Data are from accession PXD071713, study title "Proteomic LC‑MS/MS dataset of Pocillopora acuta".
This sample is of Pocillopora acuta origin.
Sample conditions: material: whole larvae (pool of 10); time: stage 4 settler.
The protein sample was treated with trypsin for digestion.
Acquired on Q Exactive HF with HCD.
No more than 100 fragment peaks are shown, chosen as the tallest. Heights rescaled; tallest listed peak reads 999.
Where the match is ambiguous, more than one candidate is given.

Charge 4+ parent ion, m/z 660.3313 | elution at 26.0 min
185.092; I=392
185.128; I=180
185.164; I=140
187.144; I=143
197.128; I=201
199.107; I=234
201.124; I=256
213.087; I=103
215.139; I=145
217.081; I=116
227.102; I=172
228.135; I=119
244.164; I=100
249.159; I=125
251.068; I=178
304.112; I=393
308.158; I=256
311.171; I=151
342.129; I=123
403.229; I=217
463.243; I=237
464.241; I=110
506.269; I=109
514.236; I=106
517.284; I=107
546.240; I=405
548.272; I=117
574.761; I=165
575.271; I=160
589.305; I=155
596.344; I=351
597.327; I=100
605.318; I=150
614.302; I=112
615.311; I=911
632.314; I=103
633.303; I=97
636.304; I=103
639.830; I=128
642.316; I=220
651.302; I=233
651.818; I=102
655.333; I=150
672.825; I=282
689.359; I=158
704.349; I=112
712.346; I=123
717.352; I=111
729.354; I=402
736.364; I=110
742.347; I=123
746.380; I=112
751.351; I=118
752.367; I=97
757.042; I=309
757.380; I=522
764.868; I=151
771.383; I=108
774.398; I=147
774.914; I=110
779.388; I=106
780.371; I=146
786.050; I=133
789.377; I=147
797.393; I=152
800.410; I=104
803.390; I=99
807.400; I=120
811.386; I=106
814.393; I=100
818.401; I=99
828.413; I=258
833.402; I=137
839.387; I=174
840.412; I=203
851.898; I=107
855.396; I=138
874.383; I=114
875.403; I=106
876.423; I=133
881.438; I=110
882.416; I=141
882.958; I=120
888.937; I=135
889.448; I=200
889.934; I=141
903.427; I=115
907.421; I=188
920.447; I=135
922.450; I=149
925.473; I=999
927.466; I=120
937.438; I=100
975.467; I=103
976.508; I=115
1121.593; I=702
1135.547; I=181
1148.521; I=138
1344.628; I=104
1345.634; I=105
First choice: ALPSPEDYGKDNTKPVPVNPDVER selected as M+1
Estimated confidence: very low, 30%
Next best: ALPSPEDYGKDN[Deamidated]TKPVPVNPDVER [very low, 20%]
Assigned peaks, taking the likeliest candidate: y(3) +VER (403.229); y(5) +PD (615.311); y(5)^2 (308.158); y(6) +N (729.354); y(7) +V (828.413); y(8) +P (925.473); y(8)^2 (463.243); y(10) +PV (1121.593); y(16)^2 (882.958); y(20)^3 (757.042); y(21)^3 +S (786.050); y(22)^3 +P (818.401); b(2) +AL (185.128); b(15)^2 (807.400); y(7)-NH3 (811.386); b(8)-H2O (855.396); int(PVN) (311.171); int(PED) (342.129); y(20)^3 isotope (757.380)